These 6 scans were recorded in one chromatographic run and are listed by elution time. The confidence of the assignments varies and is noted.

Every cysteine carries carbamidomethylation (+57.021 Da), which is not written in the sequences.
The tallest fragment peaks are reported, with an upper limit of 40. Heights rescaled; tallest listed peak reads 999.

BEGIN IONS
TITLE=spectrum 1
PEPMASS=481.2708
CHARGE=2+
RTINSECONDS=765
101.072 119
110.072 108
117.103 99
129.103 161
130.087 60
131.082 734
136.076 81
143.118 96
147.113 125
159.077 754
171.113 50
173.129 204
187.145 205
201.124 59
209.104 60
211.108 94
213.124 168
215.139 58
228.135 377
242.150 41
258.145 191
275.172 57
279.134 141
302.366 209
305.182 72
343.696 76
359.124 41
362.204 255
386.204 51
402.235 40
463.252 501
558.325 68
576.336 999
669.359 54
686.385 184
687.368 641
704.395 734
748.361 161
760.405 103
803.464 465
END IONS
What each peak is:
147.113	y1
305.182	y3
362.204	y4
463.252	y5
576.336	y6
704.395	y7
803.464	y8
402.235	y8++
159.077	b2
258.145	b3
386.204	b4
129.103	y1-H2O
130.087	y1-NH3
558.325	y6-H2O
686.385	y7-H2O
687.368	y7-NH3
343.696	y7-H2O++
131.082	a2
143.118	int AV-CO
171.113	int AV
187.145	int LT-CO
215.139	int LT
228.135	int VQ
242.150	int QL
101.072	Q immonium
Plausible peptides: {"SAVQLTGGTK": "99%"}

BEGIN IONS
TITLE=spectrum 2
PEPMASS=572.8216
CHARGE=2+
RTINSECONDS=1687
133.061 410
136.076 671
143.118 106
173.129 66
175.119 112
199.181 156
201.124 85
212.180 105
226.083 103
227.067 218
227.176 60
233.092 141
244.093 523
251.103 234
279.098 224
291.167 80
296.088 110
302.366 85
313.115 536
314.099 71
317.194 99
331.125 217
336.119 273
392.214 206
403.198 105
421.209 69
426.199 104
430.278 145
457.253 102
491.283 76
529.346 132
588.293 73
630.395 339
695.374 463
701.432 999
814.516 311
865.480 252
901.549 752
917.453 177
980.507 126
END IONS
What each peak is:
175.119	y1
317.194	y3
430.278	y4
529.346	y5
630.395	y6
701.432	y7
814.516	y8
901.549	y9
244.093	b2
331.125	b3
226.083	b2-H2O
227.067	b2-NH3
313.115	b3-H2O
314.099	b3-NH3
426.199	b4-H2O
173.129	int SI-CO
201.124	int SI
Plausible peptides: {"DQSIATVIAAR": "99%"}

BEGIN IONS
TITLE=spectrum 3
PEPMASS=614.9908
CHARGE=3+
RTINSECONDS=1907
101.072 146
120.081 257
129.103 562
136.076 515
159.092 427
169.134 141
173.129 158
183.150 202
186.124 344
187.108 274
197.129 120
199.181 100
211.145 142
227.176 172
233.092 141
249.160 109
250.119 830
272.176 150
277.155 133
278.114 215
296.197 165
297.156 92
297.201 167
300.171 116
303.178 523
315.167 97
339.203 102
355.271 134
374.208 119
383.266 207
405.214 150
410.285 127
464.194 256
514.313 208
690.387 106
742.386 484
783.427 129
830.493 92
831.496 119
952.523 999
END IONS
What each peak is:
303.178	y2
742.386	y6
952.523	y8
690.387	y12++
783.427	y13++
278.114	b2
464.194	b3
250.119	a2
183.150	int PL-CO
186.124	int GK
211.145	int PL
272.176	int WL-CO
297.156	int EGK-H2O
300.171	int WL
315.167	int EGK
101.072	Q immonium
136.076	Y immonium
159.092	W immonium
Plausible peptides: {"NYWLEGKPLPINDQR": "85%", "other": "15%"}

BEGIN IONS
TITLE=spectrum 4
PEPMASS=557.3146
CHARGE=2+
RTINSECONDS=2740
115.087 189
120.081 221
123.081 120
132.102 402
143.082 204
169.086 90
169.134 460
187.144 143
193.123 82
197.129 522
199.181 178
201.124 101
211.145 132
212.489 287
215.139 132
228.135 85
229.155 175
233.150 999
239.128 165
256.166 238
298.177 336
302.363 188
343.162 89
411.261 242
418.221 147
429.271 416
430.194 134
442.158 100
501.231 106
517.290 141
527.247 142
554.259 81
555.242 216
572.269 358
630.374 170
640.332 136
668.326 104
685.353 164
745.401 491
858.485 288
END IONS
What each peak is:
132.102	y1
233.150	y2
429.271	y4
143.082	b2
572.269	b6
685.353	b7
215.139	y2-H2O
411.261	y4-H2O
442.158	b5-NH3
554.259	b6-H2O
555.242	b6-NH3
668.326	b7-NH3
115.087	a2
169.134	int PV-CO
197.129	int PV
201.124	int VT
211.145	int IP
228.135	int NL
298.177	int PVT
343.162	int DNL
430.194	int SDNL
Plausible peptides: {"AASDNLIPVTL": "99%"}

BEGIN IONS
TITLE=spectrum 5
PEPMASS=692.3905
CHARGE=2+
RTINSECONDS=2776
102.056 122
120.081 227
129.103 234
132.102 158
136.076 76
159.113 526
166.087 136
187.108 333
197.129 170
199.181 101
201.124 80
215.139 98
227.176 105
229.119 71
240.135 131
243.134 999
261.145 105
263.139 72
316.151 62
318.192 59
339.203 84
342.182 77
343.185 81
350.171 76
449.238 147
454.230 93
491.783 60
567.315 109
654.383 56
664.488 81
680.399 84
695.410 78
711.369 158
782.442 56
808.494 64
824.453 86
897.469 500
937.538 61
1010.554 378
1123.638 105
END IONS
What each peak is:
132.102	y1
261.145	y2
187.108	b2
316.151	b3
654.383	b6
782.442	b7
897.469	b8
449.238	b8++
1010.554	b9
1123.638	b10
243.134	y2-H2O
159.113	a2
199.181	int LL-CO
201.124	int VE-CO
227.176	int LL
229.119	int VE
339.203	int PIQ
454.230	int PIQD
567.315	int PIQDL
680.399	int PIQDLL
102.056	E immonium
Plausible peptides: {"SVEKPIQDLLEL": "99%"}

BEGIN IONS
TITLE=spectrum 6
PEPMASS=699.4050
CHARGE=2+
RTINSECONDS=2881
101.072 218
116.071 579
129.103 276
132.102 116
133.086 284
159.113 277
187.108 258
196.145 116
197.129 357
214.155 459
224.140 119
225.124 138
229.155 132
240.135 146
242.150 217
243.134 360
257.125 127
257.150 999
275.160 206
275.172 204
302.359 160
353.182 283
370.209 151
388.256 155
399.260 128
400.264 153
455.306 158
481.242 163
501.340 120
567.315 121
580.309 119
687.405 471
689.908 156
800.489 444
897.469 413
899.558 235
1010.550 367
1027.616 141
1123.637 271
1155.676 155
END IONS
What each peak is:
275.172	y3
388.256	y4
501.340	y5
687.405	y7
800.489	y8
899.558	y9
1027.616	y10
1155.676	y11
243.134	b2
897.469	b8
1010.550	b9
1123.637	b10
129.103	y1-H2O
225.124	b2-H2O
353.182	b3-H2O
481.242	b4-H2O
580.309	b5-H2O
214.155	int IQ-CO
242.150	int IQ
257.125	int QQ
370.209	int IQQ
101.072	Q immonium
Plausible peptides: {"Q[Deamidated]IQQVIGEILGAK": "55%", "QIQQVIGEILGAK via the M+1 peak": "25%", "QIQQ[Deamidated]VIGEILGAK": "10%", "QIQ[Deamidated]QVIGEILGAK": "5%"}

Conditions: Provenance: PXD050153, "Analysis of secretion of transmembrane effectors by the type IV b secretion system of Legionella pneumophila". Source organism: Legionella pneumophila. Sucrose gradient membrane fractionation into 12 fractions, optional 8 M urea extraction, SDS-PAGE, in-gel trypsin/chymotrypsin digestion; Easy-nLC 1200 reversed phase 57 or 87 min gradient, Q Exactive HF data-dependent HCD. The protease here was trypsin. Fragmented by HCD.